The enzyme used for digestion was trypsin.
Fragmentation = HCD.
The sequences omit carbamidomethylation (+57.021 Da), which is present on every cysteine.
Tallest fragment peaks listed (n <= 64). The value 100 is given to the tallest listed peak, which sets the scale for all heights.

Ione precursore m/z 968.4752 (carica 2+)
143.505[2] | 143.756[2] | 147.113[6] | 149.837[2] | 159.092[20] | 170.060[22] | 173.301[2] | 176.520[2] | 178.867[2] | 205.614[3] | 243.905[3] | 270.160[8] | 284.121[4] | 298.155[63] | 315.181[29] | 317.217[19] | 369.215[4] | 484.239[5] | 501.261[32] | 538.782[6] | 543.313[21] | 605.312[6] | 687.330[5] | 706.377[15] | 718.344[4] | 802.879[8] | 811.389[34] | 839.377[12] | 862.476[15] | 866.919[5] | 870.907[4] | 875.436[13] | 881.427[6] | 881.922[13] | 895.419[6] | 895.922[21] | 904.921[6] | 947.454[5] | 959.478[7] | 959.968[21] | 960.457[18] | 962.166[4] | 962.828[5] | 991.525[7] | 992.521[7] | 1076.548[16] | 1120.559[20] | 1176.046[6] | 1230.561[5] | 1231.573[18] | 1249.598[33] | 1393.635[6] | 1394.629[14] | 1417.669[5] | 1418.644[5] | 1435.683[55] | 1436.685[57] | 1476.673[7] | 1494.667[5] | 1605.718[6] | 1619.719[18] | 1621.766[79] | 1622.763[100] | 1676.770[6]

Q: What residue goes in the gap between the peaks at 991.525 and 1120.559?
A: The distance between the peaks is 129.034, which fits the residue mass of glutamate (E), 129.043.

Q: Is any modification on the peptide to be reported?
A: No, nothing to report.

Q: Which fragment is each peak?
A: 147.11 -> y1 +K; 317.22 -> y3 +GI; 543.31 -> y5 +PE; 706.38 -> y6 +Y; 862.48 -> y7 +R; 991.53 -> y8 +E; 1120.56 -> y9 +E; 1249.60 -> y10 +E; 1435.68 -> y11 +W; 718.34 -> y11++; 1621.77 -> y12 +W; 811.39 -> y12++; 875.44 -> y13++ +K; 315.18 -> b2 +WK; 501.26 -> b3 +W; 687.33 -> b4 +W; 1230.56 -> b8; 1393.64 -> b9 +Y; 1619.72 -> b11 +PE; 1676.77 -> b12 +G; 895.42 -> b13++ +I; 1231.57 -> y10-H2O; 1417.67 -> y11-H2O; 1418.64 -> y11-NH3; 802.88 -> y12-NH3++; 866.92 -> y13-NH3++; 298.16 -> b2-NH3; 484.24 -> b3-NH3; 959.48 -> prec-H2O++; 959.97 -> prec-NH3++; 284.12 -> int PEG; 159.09 -> W immonium; 992.52 -> y8 iso1; 1436.69 -> y11 iso1; 1622.76 -> y12 iso1

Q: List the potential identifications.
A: WKWWEEERYPEGIK
Posterior probability: 0.99

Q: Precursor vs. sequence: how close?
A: Computed m/z 968.4730, giving +2.2 ppm error.

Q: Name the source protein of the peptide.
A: DNA topoisomerase 1 (TOP1, P11387), residues 203 to 216.